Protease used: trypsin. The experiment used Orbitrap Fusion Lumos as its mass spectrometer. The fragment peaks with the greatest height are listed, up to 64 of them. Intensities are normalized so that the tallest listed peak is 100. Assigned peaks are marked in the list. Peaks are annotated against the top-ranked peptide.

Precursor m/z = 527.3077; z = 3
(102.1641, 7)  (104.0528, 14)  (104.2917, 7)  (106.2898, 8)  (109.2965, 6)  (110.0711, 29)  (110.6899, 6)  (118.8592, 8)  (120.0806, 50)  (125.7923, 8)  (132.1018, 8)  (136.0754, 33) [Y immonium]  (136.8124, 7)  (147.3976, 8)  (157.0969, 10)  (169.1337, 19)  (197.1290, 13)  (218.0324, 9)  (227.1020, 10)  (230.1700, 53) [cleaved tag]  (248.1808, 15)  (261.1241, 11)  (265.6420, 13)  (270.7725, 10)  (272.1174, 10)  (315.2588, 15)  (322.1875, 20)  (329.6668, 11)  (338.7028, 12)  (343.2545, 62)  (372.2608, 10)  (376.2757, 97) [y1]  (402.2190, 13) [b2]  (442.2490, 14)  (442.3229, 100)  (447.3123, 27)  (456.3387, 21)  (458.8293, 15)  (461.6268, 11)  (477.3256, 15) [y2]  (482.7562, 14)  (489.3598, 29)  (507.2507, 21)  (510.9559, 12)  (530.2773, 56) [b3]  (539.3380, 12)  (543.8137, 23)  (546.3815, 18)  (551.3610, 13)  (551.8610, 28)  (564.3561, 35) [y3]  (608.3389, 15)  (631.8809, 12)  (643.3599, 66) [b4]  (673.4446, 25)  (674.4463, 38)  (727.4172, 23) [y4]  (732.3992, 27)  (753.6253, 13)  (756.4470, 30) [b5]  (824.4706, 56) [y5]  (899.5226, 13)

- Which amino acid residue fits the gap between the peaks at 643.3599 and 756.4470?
  The gap equals 113.0871 and corresponds to leucine or isoleucine (L/I), which has a residue mass of 113.0841.

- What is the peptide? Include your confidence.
  [+229.1629]-GDQLLPYSTK[+229.1629] (confidence 99%)

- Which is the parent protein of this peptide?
  Transmembrane protein 43 (TMEM43, A0ABI7XBY5), residues 269 to 278.